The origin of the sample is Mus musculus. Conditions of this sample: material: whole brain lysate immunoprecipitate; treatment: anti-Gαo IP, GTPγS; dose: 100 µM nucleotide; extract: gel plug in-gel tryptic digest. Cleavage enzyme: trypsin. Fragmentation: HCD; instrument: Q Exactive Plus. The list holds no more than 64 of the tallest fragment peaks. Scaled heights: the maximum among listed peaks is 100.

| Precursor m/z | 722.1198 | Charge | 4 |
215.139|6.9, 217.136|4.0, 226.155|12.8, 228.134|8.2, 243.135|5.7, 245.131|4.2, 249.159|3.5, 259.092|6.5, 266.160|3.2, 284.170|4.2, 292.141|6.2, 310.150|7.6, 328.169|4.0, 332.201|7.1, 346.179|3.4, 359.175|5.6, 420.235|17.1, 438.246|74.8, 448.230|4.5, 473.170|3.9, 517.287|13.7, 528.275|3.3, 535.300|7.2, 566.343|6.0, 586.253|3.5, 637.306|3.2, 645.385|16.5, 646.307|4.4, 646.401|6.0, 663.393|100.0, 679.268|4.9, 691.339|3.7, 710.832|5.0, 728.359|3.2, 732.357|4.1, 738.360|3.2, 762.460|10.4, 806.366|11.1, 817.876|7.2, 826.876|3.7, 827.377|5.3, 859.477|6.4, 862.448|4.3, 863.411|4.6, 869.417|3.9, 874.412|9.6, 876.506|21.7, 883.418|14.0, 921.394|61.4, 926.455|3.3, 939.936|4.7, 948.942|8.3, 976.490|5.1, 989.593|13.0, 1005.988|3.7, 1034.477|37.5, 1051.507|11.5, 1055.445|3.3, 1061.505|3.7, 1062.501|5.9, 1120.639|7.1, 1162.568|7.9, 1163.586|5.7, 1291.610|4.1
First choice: LEERYDDLKEEMTLMLNVPKPGHK
Match confidence: 99%
Chemical formula: C126H205N33O40S2
Monoisotopic mass: 2884.4463 Da
Mass error: +1.3 ppm
Intensity explained: 83%
Precursor neutral mass: 2884.450 Da
Stretches of unproven order: L1-E2, E3-R4, M12-T13, P21-G22, H23-K24
Matched peaks: y2 284.170 | y4 438.246 | y5 566.343 | y6 663.393 | y6++ 332.201 | y7 762.460 | y8 876.506 | y9 989.593 | y10 1120.639 | y15++ 862.448 | b2 243.135 | b4 528.275 | b5 691.339 | b5++ 346.179 | b6 806.366 | b7 921.394 | b8 1034.477 | b9 1162.568 | b10 1291.610 | b10++ 646.307 | b11++ 710.832 | b13++ 826.876 | b14++ 883.418 | b15++ 948.942 | b17++ 1062.501 | y2-H2O 266.160 | y4-H2O 420.235 | y8-NH3 859.477 | b10-H2O++ 637.306 | b13-H2O++ 817.876 | b14-H2O++ 874.412 | b15-H2O++ 939.936 | a2 215.139 | internal LM-CO 217.136 | internal PK 226.155 | internal LN 228.134 | internal LM 245.131 | internal EE 259.092 | internal PGH 292.141 | internal MLN 359.175 | internal PKPGH 517.287 | b13++ isotope 827.377